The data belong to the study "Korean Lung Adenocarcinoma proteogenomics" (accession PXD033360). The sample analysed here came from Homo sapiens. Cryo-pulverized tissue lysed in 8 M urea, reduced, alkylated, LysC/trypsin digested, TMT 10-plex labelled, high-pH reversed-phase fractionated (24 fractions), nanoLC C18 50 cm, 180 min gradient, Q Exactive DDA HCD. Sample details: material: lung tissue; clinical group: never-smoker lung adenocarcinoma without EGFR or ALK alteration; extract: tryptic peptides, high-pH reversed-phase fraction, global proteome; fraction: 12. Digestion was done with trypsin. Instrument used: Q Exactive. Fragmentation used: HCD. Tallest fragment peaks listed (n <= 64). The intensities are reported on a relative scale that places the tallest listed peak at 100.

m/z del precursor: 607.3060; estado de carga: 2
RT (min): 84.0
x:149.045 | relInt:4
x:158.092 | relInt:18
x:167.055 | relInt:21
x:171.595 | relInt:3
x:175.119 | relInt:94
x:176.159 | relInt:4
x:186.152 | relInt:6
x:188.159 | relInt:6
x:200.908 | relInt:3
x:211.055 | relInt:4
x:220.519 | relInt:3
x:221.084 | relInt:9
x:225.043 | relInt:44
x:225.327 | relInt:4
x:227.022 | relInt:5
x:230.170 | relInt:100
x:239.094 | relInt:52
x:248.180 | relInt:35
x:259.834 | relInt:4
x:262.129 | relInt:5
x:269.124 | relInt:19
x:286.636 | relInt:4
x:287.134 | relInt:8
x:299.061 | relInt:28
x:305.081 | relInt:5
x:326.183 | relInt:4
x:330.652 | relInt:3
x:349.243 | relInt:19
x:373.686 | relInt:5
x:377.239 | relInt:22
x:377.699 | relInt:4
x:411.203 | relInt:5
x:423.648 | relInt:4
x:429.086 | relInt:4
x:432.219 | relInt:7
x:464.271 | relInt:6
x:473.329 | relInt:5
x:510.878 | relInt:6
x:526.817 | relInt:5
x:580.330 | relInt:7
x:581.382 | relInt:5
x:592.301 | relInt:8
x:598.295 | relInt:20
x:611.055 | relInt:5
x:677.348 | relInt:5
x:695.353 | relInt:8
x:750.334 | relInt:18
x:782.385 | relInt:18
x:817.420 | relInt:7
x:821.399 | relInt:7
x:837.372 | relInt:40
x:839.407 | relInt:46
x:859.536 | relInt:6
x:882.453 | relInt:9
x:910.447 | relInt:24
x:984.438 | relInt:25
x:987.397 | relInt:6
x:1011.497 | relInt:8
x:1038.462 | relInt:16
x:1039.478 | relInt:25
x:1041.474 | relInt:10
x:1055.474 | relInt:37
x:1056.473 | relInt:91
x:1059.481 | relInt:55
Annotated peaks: y1 at 175.119; y4 at 432.219; y8 at 750.334; y9 at 837.372; b1 at 377.239; b2 at 464.271; b5 at 695.353; b6 at 782.385; b7 at 839.407; b8 at 910.447; b9 at 1039.478; y1-17 at 158.092; y2-17 at 287.134; b5-18 at 677.348; b7-18 at 821.399; a1 at 349.243; a8 at 882.453; a9 at 1011.497; prec-18^2 at 598.295; whole tag at 230.170
Peptide candidates:
1. [TMT6plex]-FSGSSSGAER	0.99
Mods: a TMT 6/10/11-plex tag on the N-terminus
Elemental formula: C47[13C]4H81N14[15N]O19
Precursor error: +3.0 ppm
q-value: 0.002
Species: Homo sapiens
Neutral mass: 1212.597 Da
Residues whose order the peaks leave open: G3-S5